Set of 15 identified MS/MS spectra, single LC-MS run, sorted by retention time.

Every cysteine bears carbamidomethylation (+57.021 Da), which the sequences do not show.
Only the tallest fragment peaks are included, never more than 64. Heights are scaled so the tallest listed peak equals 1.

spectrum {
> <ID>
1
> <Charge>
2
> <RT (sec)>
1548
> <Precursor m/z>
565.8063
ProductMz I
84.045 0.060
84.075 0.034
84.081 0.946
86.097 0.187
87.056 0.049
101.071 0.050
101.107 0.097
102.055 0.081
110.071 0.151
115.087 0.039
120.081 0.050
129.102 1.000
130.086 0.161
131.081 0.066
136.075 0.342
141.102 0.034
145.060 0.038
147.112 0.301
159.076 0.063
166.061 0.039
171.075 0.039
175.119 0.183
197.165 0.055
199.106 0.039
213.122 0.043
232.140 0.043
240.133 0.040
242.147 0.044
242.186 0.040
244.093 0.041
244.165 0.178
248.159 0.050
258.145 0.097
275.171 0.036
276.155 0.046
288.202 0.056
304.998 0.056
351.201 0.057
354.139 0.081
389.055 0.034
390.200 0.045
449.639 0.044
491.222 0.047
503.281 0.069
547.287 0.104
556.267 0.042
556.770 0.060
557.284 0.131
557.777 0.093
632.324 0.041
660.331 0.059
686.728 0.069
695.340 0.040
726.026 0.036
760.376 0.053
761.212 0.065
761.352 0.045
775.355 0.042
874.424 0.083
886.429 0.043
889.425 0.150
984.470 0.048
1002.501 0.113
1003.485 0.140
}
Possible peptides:
  KLEQELNEK	99%
Labelled peaks: y1 = 147.112 | y2 = 276.155 | y3 = 390.200 | y4 = 503.281 | y5 = 632.324 | y6 = 760.376 | y7 = 889.425 | y8 = 1002.501 | b2 = 242.186 | y1-18 = 129.102 | y1-17 = 130.086 | y2-18 = 258.145 | a1 = 101.107 | immonium E-18 = 84.045 | immonium K-17 = 84.081 | immonium L/I = 86.097 | immonium N = 87.056 | immonium Q = 101.071 | immonium E = 102.055

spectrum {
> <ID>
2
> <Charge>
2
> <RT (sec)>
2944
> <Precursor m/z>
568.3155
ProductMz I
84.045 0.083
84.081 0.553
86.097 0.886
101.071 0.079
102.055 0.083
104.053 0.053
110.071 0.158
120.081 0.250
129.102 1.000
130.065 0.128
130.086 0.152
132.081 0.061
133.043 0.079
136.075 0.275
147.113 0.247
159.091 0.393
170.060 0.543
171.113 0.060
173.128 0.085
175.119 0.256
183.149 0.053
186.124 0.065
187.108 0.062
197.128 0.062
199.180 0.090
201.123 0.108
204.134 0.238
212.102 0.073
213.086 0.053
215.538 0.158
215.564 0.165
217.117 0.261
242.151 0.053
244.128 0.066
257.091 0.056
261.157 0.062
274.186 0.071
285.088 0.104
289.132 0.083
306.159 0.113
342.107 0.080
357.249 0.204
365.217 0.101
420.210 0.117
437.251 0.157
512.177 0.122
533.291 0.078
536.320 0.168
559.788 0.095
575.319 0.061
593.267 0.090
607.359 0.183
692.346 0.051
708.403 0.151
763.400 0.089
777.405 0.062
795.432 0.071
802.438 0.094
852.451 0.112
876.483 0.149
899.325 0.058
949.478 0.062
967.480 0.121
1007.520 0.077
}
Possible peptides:
  KMIMVITDGK	99%
Labelled peaks: y1 = 147.113 | y2 = 204.134 | y4 = 420.210 | y5 = 533.291 | y7 = 763.400 | y8 = 876.483 | y9 = 1007.520 | y1-18 = 129.102 | y1-17 = 130.086 | y2-18 = 186.124 | y2-17 = 187.108 | immonium K-17 = 84.081 | immonium L/I = 86.097 | immonium M = 104.053

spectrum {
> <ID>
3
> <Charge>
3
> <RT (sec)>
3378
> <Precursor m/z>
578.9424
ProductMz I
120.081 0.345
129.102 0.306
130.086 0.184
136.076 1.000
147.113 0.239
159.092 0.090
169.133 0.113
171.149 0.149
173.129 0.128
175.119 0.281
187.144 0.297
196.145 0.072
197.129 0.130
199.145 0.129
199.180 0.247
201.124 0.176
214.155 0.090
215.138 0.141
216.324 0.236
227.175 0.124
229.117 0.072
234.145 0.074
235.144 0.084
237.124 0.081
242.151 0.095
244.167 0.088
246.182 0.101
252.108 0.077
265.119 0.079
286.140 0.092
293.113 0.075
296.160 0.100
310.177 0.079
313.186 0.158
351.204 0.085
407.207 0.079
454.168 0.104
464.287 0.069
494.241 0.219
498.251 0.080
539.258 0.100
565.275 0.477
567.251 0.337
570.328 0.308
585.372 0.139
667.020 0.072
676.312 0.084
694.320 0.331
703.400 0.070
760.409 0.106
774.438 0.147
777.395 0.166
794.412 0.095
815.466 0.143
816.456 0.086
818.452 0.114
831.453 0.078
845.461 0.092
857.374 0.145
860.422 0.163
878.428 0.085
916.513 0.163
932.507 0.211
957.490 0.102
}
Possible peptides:
  DSGGHLPLTYEASMTR	99%
Labelled peaks: y1 = 175.119 | y3 = 407.207 | y4 = 494.241 | y5 = 565.275 | y6 = 694.320 | y7 = 857.374 | b5 = 454.168 | b6 = 567.251 | b8 = 777.395 | b9 = 878.428 | y6-18 = 676.312 | b9-18 = 860.422 | a6 = 539.258 | internal GGH = 252.108 | immonium Y = 136.076

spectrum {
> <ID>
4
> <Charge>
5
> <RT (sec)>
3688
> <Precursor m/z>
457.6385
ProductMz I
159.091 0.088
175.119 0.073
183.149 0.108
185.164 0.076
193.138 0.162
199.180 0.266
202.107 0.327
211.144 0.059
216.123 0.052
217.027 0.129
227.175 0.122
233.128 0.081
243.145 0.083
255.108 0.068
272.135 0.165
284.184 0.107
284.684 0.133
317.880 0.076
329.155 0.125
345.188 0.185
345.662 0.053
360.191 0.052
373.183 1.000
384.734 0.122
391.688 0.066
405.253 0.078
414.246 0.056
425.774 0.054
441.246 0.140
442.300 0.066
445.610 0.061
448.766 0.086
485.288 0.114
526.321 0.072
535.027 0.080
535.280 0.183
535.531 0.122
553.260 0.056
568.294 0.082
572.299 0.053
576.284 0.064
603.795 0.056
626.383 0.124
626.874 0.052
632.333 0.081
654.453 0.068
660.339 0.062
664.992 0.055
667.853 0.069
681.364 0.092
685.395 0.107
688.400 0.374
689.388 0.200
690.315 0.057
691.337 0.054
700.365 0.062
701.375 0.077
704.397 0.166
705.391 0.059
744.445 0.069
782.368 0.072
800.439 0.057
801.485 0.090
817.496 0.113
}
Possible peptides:
  FDRPAQLHLGFQALHEYNK	90%
Labelled peaks: y4 = 553.260 | y5 = 690.315 | y5^2 = 345.662 | y10^2 = 603.795 | y11^2 = 660.339 | b9^3 = 360.191 | b10^2 = 568.294 | y2-18 = 243.145

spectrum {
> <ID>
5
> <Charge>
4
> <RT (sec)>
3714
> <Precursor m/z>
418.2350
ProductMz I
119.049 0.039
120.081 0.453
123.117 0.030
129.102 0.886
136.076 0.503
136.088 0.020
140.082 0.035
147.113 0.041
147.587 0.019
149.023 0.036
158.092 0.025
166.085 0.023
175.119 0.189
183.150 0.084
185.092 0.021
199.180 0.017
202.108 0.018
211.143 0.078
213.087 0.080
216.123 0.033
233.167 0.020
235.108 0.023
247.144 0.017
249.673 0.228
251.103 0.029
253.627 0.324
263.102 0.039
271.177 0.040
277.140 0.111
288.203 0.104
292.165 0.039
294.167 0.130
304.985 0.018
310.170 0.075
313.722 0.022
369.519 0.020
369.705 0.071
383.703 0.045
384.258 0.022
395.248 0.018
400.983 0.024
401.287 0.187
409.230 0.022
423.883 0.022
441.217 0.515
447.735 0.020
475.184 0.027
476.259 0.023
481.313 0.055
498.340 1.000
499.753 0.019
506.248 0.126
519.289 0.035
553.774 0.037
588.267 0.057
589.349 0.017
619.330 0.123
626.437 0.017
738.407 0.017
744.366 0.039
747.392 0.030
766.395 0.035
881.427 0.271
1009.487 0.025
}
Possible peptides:
  HRPDLFDYKPLLR	99%
Labelled peaks: y1 = 175.119 | y2 = 288.203 | y3 = 401.287 | y4 = 498.340 | y4^2 = 249.673 | y5 = 626.437 | y5^2 = 313.722 | y6^2 = 395.248 | b2 = 294.167 | b2^2 = 147.587 | b4 = 506.248 | b4^2 = 253.627 | b5 = 619.330 | b5^2 = 310.170 | b6 = 766.395 | b6^2 = 383.703 | b7 = 881.427 | b7^2 = 441.217 | b10^3 = 423.883 | y1-17 = 158.092 | y2-17 = 271.177 | y3-17 = 384.258 | y4-17 = 481.313 | b2-17 = 277.140 | a6 = 738.407 | internal PL-28 = 183.150 | internal PD-28 = 185.092 | internal PL = 211.143 | internal PD = 213.087 | internal FD-28 = 235.108 | internal FD = 263.102 | internal YK = 292.165 | internal PDLFD = 588.267 | immonium F = 120.081 | immonium Y = 136.076

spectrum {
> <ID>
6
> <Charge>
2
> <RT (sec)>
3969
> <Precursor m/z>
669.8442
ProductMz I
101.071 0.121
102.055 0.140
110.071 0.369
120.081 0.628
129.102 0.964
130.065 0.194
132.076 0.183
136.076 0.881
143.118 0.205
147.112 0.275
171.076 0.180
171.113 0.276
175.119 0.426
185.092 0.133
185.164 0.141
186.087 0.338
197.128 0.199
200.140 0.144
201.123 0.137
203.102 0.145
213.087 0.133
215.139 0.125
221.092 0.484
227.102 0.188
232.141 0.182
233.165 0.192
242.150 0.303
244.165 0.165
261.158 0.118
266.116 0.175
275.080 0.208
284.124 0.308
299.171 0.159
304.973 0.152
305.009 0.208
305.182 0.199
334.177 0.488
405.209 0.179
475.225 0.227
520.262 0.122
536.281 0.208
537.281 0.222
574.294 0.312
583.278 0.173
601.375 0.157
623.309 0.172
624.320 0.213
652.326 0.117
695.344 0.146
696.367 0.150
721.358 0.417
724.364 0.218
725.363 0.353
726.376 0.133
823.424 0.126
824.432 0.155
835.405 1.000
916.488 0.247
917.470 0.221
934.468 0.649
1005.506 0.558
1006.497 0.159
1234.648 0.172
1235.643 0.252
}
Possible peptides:
  YGLAVNFVNEGR	99%
Labelled peaks: y1 = 175.119 | y2 = 232.141 | y4 = 475.225 | y5 = 574.294 | y6 = 721.358 | y7 = 835.405 | y8 = 934.468 | y9 = 1005.506 | b2 = 221.092 | b3 = 334.177 | b4 = 405.209 | internal GLA = 242.150 | immonium E = 102.055 | immonium F = 120.081 | immonium Y = 136.076

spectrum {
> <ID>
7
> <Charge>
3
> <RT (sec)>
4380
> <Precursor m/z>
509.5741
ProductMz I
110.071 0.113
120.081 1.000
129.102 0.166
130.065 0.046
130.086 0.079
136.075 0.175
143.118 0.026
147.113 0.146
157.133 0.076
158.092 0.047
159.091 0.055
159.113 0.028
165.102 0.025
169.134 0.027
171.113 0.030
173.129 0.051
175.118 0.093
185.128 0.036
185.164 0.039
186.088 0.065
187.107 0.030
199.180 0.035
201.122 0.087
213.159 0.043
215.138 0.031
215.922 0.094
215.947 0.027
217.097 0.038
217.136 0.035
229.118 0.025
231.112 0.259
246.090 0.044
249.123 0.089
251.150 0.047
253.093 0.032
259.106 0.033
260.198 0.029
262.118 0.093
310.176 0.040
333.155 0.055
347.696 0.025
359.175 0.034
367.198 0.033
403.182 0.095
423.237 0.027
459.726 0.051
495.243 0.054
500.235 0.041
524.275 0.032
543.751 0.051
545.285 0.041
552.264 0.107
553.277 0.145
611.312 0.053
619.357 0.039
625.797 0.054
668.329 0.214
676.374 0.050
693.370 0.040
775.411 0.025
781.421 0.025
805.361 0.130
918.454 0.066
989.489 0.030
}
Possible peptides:
  EFFNALHDWGYK	99%
Labelled peaks: y1 = 147.113 | y2 = 310.176 | y3 = 367.198 | y4 = 553.277 | y6 = 805.361 | y6^2 = 403.182 | y7 = 918.454 | y7^2 = 459.726 | y8 = 989.489 | y8^2 = 495.243 | y9^2 = 552.264 | y10^2 = 625.797 | y1-18 = 129.102 | y1-17 = 130.086 | y9-17^2 = 543.751 | b2-18 = 259.106 | a2 = 249.123 | internal AL-28 = 157.133 | internal NA-28 = 158.092 | internal AL = 185.128 | internal NA = 186.088 | internal LH = 251.150 | internal HD = 253.093 | internal FN = 262.118 | internal FNA = 333.155 | immonium H = 110.071 | immonium F = 120.081 | immonium Y = 136.075 | immonium W = 159.091

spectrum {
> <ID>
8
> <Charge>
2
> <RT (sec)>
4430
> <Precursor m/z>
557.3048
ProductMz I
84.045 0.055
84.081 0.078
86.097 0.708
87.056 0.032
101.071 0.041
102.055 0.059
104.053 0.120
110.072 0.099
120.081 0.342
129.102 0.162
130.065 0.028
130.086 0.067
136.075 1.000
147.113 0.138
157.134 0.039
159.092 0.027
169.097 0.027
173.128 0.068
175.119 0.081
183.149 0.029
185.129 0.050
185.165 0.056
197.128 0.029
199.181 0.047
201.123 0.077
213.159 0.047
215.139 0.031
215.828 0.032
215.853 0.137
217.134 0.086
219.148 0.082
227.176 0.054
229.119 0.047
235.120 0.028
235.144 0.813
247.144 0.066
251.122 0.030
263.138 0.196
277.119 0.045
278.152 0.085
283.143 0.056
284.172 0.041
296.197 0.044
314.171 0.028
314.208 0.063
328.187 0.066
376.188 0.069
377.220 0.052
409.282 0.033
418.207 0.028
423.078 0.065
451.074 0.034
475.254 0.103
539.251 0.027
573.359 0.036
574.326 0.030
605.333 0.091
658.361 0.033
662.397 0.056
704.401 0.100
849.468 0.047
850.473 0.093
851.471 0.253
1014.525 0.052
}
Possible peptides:
  VYFVEVVMK	99%
Labelled peaks: y1 = 147.113 | y2 = 278.152 | y3 = 377.220 | y5 = 605.333 | y6 = 704.401 | y7 = 851.471 | y8 = 1014.525 | b2 = 263.138 | y1-18 = 129.102 | y1-17 = 130.086 | a2 = 235.144 | internal VE-28 = 201.123 | internal FV-28 = 219.148 | internal VE = 229.119 | internal FV = 247.144 | internal VEV = 328.187 | internal FVE = 376.188 | internal FVEV = 475.254 | internal YFVE = 539.251 | immonium E-18 = 84.045 | immonium K-17 = 84.081 | immonium E = 102.055 | immonium M = 104.053 | immonium F = 120.081 | immonium Y = 136.075

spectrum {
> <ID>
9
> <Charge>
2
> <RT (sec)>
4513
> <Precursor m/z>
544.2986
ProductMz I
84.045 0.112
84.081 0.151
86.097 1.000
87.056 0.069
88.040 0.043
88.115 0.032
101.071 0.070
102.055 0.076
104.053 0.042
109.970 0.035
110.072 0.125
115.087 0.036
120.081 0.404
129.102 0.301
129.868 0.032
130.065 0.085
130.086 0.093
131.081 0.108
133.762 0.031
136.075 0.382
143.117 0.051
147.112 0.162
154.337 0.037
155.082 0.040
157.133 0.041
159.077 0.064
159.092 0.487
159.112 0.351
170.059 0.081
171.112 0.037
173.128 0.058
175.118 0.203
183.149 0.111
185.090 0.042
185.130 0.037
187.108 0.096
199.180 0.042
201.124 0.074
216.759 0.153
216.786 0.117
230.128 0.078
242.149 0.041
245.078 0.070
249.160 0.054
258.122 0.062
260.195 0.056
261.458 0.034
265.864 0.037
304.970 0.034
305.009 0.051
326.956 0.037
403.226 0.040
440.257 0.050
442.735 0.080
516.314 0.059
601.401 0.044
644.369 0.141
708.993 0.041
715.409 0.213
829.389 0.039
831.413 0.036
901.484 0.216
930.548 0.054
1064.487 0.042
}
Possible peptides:
  SVWAQLLDR	99%
Labelled peaks: y1 = 175.118 | y3 = 403.226 | y4 = 516.314 | y5 = 644.369 | y6 = 715.409 | y7 = 901.484 | b2 = 187.108 | y7-17^2 = 442.735 | a2 = 159.112 | internal WA-28 = 230.128 | internal QL = 242.149 | internal WA = 258.122 | immonium Q-17 = 84.045 | immonium L/I = 86.097 | immonium D = 88.040 | immonium Q = 101.071 | immonium W = 159.092

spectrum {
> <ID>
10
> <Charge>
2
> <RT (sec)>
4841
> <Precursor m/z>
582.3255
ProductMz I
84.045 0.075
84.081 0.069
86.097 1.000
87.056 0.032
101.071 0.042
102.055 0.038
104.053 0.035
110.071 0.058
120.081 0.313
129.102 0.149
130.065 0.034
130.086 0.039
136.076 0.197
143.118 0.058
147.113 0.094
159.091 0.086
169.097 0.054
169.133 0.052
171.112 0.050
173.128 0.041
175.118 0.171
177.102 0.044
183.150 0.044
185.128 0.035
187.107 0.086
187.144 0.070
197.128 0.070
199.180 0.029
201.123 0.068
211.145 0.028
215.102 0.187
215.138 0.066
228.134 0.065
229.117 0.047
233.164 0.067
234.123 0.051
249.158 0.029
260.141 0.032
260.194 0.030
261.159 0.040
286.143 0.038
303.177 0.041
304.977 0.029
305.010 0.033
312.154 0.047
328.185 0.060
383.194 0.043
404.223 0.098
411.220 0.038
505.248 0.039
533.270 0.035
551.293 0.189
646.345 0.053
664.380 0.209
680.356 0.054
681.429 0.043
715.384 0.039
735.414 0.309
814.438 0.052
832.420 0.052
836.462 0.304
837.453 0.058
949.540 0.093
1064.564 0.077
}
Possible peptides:
  VDLTALFTQR	99%
Labelled peaks: y1 = 175.118 | y2 = 303.177 | y3 = 404.223 | y4 = 551.293 | y5 = 664.380 | y6 = 735.414 | y7 = 836.462 | y8 = 949.540 | y9 = 1064.564 | b2 = 215.102 | b3 = 328.185 | b4-18 = 411.220 | a2 = 187.107 | internal AL = 185.128 | internal LT-28 = 187.144 | internal LT-18 = 197.128 | internal DL-28 = 201.123 | internal LT = 215.138 | internal DL = 229.117 | internal LF-28 = 233.164 | internal LF = 261.159 | immonium Q-17 = 84.045 | immonium L/I = 86.097 | immonium Q = 101.071 | immonium F = 120.081

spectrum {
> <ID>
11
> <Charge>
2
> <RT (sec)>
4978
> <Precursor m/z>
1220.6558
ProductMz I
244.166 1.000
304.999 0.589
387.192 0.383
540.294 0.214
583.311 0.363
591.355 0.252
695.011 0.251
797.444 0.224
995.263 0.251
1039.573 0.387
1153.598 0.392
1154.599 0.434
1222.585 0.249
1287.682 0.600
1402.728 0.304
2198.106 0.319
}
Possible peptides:
  KEEPVTLELNPDNTLGVTFVPK	90%
Labelled peaks: y2 = 244.166 | y5 = 591.355 | y12 = 1287.682 | b3 = 387.192 | b5 = 583.311 | b7 = 797.444 | b9 = 1039.573 | b10 = 1153.598 | b10+i = 1154.599

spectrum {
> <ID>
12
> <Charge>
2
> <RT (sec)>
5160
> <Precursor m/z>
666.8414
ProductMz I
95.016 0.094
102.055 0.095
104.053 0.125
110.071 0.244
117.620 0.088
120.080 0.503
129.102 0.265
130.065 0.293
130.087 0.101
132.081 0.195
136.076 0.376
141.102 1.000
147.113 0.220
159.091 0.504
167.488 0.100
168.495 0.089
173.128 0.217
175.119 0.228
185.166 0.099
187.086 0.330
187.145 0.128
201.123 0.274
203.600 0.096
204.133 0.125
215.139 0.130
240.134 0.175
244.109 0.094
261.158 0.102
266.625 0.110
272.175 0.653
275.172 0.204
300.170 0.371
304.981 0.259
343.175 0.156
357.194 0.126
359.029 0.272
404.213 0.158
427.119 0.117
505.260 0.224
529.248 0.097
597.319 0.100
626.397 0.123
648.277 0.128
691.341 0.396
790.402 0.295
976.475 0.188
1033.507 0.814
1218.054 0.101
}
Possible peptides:
  LWGWVWTEAGK	99%
Labelled peaks: y1 = 147.113 | y2 = 204.133 | y3 = 275.172 | y4 = 404.213 | y5 = 505.260 | y6 = 691.341 | y7 = 790.402 | y8 = 976.475 | y9 = 1033.507 | b2 = 300.170 | b3 = 357.194 | y1-18 = 129.102 | y1-17 = 130.087 | a2 = 272.175 | internal GWV = 343.175 | immonium E = 102.055 | immonium W = 159.091

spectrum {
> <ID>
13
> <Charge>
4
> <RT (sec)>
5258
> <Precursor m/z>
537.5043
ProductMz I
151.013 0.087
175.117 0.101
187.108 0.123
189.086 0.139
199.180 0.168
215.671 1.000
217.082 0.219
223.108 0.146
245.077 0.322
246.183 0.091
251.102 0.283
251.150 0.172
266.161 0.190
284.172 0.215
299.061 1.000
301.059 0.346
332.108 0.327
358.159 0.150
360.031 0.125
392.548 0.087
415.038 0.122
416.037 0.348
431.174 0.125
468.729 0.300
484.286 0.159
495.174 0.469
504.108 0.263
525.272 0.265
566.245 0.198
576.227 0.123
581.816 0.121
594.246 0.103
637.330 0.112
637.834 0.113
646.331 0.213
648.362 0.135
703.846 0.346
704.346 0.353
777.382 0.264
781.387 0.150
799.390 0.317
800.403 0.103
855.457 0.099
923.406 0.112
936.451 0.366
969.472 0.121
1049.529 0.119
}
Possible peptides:
  YSEDVFDEILHEADSLHK	99%
Labelled peaks: y2 = 284.172 | y4 = 484.286 | y7 = 799.390 | y8 = 936.451 | y8^2 = 468.729 | y9 = 1049.529 | y9^2 = 525.272 | y10^2 = 581.816 | y11^2 = 646.331 | y12^2 = 703.846 | y13^2 = 777.382 | b2 = 251.102 | b4 = 495.174 | b5 = 594.246 | y2-18 = 266.161 | y7-18 = 781.387 | y11-18^2 = 637.330 | b5-18 = 576.227 | b16-18^2 = 923.406 | a2 = 223.108 | a5 = 566.245 | internal SED = 332.108 | internal DEI = 358.159 | internal SEDV = 431.174 | y11-18^2+i = 637.834 | y12^2+i = 704.346

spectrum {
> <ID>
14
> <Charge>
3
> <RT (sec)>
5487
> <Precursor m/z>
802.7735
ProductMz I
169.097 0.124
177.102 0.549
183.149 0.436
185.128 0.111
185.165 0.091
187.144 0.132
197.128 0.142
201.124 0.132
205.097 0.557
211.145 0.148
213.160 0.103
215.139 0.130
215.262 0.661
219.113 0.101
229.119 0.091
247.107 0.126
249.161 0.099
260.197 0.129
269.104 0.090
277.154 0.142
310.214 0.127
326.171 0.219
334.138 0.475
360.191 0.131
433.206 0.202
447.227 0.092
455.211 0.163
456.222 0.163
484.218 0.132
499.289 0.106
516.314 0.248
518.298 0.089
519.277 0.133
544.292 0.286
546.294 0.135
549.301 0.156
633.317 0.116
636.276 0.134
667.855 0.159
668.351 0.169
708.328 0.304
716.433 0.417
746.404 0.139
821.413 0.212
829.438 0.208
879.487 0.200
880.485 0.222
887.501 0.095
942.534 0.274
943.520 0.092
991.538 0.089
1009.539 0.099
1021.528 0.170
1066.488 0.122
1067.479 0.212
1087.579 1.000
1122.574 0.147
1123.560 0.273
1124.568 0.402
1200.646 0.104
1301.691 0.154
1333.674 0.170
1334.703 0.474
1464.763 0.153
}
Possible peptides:
  APLTSYPVIYTLPMLNIKEDK	90%
Labelled peaks: y4 = 519.277 | y6 = 746.404 | y9 = 1087.579 | y9^2 = 544.292 | y10 = 1200.646 | y11 = 1301.691 | y12 = 1464.763 | y15^2 = 887.501 | b2 = 169.097 | b6 = 633.317 | b8 = 829.438 | b9 = 942.534 | internal PVI = 310.214 | internal YPV = 360.191
Probably mixed in: GFEVLYMTEPIDEYSIQQLK (3+, m/z 801.73): b2 = 205.097 | y2 = 260.197 | b3 = 334.138 | b4 = 433.206 | y4 = 516.314 | b5 = 546.294 | y6 = 716.433 | y7 = 879.487 | y9 = 1123.560

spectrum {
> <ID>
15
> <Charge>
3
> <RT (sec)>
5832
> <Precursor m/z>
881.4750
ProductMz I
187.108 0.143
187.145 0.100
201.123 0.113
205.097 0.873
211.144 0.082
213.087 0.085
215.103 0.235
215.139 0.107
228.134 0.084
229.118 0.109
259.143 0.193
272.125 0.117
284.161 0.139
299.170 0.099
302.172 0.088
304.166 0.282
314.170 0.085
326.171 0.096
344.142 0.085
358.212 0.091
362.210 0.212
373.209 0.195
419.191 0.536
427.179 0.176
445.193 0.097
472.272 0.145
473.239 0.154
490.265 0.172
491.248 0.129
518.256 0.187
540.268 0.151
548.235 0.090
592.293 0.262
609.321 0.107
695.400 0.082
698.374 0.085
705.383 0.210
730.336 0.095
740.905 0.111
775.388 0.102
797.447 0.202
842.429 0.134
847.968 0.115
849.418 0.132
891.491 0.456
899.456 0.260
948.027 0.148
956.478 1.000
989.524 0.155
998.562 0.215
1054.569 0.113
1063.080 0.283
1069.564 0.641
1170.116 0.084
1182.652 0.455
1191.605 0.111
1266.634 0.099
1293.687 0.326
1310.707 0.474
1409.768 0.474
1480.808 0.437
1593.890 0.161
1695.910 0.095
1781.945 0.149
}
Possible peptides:
  GFVDVETISTLAVQLLGGHLTESQK	99%
Labelled peaks: y3 = 362.210 | y4 = 491.248 | y5 = 592.293 | y6 = 705.383 | y7 = 842.429 | y8 = 899.456 | y9 = 956.478 | y10 = 1069.564 | y11 = 1182.652 | y12 = 1310.707 | y13 = 1409.768 | y14 = 1480.808 | y14^2 = 740.905 | y15 = 1593.890 | y15^2 = 797.447 | y16^2 = 847.968 | y17 = 1781.945 | y17^2 = 891.491 | y18^2 = 948.027 | y19^2 = 998.562 | y20^2 = 1063.080 | y22^2 = 1170.116 | b2 = 205.097 | b3 = 304.166 | b4 = 419.191 | b5 = 518.256 | y4-18 = 473.239 | y12-17 = 1293.687 | y20-17^2 = 1054.569 | b7-18 = 730.336 | a5 = 490.265 | internal VD-28 = 187.108 | internal TI-28 = 187.145 | internal IS = 201.123 | internal VD = 215.103 | internal TI = 215.139 | internal VQ = 228.134 | internal VE = 229.118 | internal TIS-18 = 284.161 | internal AVQ = 299.170 | internal TIS = 302.172 | internal VDV = 314.170 | internal DVE = 344.142 | internal STLA = 373.209 | internal DVET = 445.193

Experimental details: Enzyme used for proteolysis: trypsin. Fragmentation was carried out by HCD, with Q Exactive HF-X as the instrument.